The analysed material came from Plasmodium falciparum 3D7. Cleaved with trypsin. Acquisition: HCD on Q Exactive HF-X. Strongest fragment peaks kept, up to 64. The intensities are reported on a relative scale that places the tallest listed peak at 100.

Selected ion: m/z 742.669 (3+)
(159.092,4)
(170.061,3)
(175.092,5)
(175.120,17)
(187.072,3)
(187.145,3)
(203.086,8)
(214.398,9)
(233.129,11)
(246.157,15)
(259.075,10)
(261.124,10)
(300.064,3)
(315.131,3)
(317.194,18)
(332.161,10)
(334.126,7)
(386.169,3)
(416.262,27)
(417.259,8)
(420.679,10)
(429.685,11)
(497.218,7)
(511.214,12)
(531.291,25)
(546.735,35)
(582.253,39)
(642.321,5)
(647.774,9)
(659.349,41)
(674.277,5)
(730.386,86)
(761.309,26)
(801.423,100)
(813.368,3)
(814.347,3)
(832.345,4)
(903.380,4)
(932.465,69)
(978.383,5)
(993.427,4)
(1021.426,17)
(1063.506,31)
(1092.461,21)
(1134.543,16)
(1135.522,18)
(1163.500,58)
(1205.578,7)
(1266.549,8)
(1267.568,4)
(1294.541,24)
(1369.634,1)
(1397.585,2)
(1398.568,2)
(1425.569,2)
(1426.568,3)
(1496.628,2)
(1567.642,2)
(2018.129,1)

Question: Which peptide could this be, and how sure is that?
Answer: {"ADRDESSPYAAMMAAQDVAAR": "99%"}

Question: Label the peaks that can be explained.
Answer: internal AM-28 175.092 | y1 175.120 | b2 187.072 | internal AM 203.086 | internal PY-28 233.129 | y2 246.157 | internal PY 261.124 | internal AQD 315.131 | y3 317.194 | internal PYA 332.161 | internal AMM 334.126 | internal AAQD 386.169 | y4 416.262 | b8-18^2 420.679 | b8^2 429.685 | b9^2 511.214 | y5 531.291 | b10^2 546.735 | b11^2 582.253 | y6-17 642.321 | b12^2 647.774 | y6 659.349 | b6 674.277 | y7 730.386 | b7 761.309 | y8 801.423 | y9 932.465 | a9 993.427 | b9 1021.426 | y10 1063.506 | b10 1092.461 | y11 1134.543 | b11 1163.500 | y12 1205.578 | a12 1266.549 | b12 1294.541 | a13 1397.585 | b13 1425.569 | b13 iso1 1426.568 | b14 1496.628 | b15 1567.642

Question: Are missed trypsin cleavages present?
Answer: Count: 1. Location: after R3.